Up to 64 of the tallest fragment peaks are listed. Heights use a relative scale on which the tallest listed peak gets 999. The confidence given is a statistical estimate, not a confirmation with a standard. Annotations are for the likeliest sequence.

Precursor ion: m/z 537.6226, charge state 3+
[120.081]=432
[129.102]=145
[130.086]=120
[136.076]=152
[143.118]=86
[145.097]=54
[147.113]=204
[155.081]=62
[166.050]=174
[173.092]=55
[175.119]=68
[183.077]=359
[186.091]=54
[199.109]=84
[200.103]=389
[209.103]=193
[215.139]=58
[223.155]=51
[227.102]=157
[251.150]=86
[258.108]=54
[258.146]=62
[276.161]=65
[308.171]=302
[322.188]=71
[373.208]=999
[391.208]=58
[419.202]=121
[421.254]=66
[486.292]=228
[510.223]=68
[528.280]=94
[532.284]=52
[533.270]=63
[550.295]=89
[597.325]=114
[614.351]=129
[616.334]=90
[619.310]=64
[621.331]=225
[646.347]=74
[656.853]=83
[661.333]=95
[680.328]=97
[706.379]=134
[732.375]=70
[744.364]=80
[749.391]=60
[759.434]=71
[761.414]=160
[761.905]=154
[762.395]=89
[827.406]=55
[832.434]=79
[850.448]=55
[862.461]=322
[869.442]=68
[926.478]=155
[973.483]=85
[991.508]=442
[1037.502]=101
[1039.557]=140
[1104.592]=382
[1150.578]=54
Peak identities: 373.208: y3, 991.508: y8, 120.081: immonium F, 200.103: b2, 1104.592: y9, 183.077: b2-NH3, 862.461: y7, 308.171: VAH internal, 486.292: y4, 621.331: y10(2+), 147.113: y1, 209.103: AH internal, 761.414: y6, 227.102: PE internal, 761.905: y13-NH3(2+), 129.102: y1-H2O, 706.379: y12(2+), 614.351: y5, 130.086: y1-NH3, 597.325: y5-NH3, 251.150: HL internal, 199.109: PE-CO internal, 656.853: y11(2+), 832.434: b8-H2O, 322.188: AHL internal, 732.375: b7-NH3, 421.254: VAHL internal, 258.146: y2-H2O, 749.391: b7, 850.448: b8, 223.155: HL-CO internal
Best match: AQVAHLETFQLPEK
How sure: firm
Alternative assignments: none
PTMs: none
Elemental formula: C73H115N19O22
Matched intensity: 70%
Bond coverage: 11 of 13
Measured neutral mass: 1609.846 Da

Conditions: Source organism: Sordaria macrospora. The sample: strain: R19027 (wild type); genotype: wild type; genome: PRJNA391581; material: mycelium; time: 7 days; medium: BMM liquid medium; method: trypsin digestion, pH 8. Protease used: trypsin.